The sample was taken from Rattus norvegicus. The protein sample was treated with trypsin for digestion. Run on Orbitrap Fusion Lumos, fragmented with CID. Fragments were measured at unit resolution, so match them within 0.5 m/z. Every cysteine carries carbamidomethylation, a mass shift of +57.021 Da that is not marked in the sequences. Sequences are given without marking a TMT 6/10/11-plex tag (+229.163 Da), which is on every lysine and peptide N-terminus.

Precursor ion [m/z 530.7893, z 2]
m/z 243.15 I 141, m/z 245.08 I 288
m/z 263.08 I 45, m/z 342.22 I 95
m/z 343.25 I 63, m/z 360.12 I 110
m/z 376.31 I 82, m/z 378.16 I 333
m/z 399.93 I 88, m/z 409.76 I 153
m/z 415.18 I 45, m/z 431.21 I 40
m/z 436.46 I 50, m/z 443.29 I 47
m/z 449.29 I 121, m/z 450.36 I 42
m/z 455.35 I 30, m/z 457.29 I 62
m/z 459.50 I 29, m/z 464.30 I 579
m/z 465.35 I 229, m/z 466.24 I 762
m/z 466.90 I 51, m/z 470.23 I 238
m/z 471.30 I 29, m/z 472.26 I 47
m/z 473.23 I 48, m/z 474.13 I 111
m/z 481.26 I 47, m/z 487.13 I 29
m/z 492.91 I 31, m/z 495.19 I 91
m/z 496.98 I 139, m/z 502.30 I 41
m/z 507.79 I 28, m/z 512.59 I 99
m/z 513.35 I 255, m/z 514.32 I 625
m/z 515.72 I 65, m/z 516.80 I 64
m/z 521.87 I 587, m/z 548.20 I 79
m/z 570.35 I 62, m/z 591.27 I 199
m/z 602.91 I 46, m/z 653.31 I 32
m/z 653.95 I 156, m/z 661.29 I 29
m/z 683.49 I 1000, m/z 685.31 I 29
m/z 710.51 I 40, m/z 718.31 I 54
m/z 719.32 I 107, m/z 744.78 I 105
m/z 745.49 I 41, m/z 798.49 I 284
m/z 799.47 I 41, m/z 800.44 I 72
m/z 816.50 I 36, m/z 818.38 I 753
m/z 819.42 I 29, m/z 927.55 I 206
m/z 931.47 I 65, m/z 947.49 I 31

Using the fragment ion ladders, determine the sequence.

A precursor at m/z 530.7893 with charge 2+ means a neutral mass of 1059.564 Da.

y series (read from the C-terminus; start 19.018, water plus a proton):
y2 263.08: +244.06 = a gap, perhaps D + E, or F + P, or L/I + M, or M(+15.99) + P
y3 378.16: +115.08 = D
y5 548.20: +170.04 = a gap, perhaps A + V, or G + L/I
y6 661.29: +113.09 = L/I
y7 718.31: +57.02 = G
What is left from the last y ion to MH+: 342.26 = L/I with the terminal +229.16

The b ladder begins at 1.007 (a proton) and is read from the N-terminus:
b1 343.25: +342.24 = L/I with the terminal +229.16
b3 513.35: +170.10 = a gap, perhaps A + V, or G + L/I
b4 570.35: +57.00 = G
b5 683.49: +113.14 = L/I
b6 798.49: +115.00 = D
b7 927.55: +129.06 = E
From the final b ion to the whole peptide (MH+ minus water): 115.01 = D

The matching sequence is LGLGIDED, which has a calculated mass of 1059.565 Da. The steps do not tell L from I, so the letters chosen there are not shown by the ladders.

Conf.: 0.99
Labelled peaks: y2-H2O+ 245.08; y2+ 263.08; b1+ 343.25; y3-H2O+ 360.12; y3+ 378.16; y4-H2O+ 473.23; b3+ 513.35; parent-H2O++ 521.87; y5+ 548.20; b4+ 570.35; y6+ 661.29; b5+ 683.49; y7+ 718.31; b6+ 798.49; b6+ isotope 799.47; b7+ 927.55